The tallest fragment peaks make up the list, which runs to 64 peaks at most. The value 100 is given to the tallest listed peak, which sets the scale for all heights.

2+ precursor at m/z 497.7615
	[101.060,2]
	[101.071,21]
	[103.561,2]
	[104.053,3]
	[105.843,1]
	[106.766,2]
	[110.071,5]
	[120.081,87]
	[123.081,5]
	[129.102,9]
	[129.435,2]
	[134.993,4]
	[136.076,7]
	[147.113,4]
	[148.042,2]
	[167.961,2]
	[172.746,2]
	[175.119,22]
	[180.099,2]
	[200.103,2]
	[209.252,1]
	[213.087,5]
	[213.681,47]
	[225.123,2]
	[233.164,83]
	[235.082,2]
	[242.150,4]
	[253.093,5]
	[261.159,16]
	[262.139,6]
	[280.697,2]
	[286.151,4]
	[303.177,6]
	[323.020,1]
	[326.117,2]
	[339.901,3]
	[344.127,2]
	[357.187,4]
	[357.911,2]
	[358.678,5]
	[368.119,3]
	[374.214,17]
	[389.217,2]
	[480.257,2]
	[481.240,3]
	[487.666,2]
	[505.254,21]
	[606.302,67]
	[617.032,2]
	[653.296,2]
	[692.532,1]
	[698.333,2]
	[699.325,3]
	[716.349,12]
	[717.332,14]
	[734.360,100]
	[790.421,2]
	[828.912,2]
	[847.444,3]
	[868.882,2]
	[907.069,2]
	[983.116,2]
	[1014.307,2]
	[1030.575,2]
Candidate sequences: {"FLQTMAQR": "99%"}
Formula: C43H71N13O12S
Theoretical neutral mass: 993.5066 Da
Mass error: +1.9 ppm
Explained intensity: 75%
Cleavages seen: 7 of 7
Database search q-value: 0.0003
Organism: Synechocystis sp.
Observed mass: 993.508 Da
Residues whose order the peaks leave open: none
Ions assigned:
101.071 imm(Q)
104.053 imm(M)
120.081 imm(F)
175.119 y1
200.103 int. AQ
233.164 a2
242.150 int. LQ
261.159 b2
286.151 y2-NH3
303.177 y2
357.187 y3-NH3
358.678 y6-H2O^2
374.214 y3
389.217 b3
505.254 y4
606.302 y5
716.349 y6-H2O
717.332 y6-NH3
734.360 y6
847.444 y7

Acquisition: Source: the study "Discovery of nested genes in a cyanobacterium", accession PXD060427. The sample was sourced from Synechocystis sp. PCC 6803. Protease: trypsin. Acquisition instrument: Q Exactive HF. Where isotope peaks gave a fragment's charge, it was converted to its singly charged m/z.